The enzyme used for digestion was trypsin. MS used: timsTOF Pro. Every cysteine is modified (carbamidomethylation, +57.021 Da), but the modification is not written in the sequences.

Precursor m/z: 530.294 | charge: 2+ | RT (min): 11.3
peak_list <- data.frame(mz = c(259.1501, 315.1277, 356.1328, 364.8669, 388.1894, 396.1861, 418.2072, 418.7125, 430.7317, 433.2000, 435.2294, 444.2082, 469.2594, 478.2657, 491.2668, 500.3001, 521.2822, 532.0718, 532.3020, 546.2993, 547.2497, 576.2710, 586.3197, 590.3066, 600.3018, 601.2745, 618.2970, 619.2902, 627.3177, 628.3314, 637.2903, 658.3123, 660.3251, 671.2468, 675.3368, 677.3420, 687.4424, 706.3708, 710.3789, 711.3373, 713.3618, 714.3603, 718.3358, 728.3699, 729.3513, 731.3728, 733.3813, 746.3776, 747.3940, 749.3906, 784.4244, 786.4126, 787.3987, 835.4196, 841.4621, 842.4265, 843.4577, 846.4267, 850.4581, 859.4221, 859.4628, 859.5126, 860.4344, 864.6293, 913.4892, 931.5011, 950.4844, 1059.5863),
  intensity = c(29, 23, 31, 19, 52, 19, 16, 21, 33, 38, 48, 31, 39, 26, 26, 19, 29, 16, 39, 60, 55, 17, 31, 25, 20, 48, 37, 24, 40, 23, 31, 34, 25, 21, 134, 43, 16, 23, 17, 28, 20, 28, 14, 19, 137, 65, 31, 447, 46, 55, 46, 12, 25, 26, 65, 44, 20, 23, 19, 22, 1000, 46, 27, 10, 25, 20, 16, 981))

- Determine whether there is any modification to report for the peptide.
  No, nothing to report.

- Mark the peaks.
  478.2657 [y8-NH3++] | 521.2822 [p-H2O++] | 546.2993 [y4] | 658.3123 [y5-NH3] | 675.3368 [y5] | 728.3699 [y6-H2O] | 729.3513 [y6-NH3] | 746.3776 [y6] | 784.4244 [b7] | 841.4621 [y7-H2O] | 842.4265 [y7-NH3] | 859.4628 [y7] | 913.4892 [b8]

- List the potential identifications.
  SILAERNEK, 99%

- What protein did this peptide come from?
  Trigger factor (tig, Q57DK9), residues 77 to 85.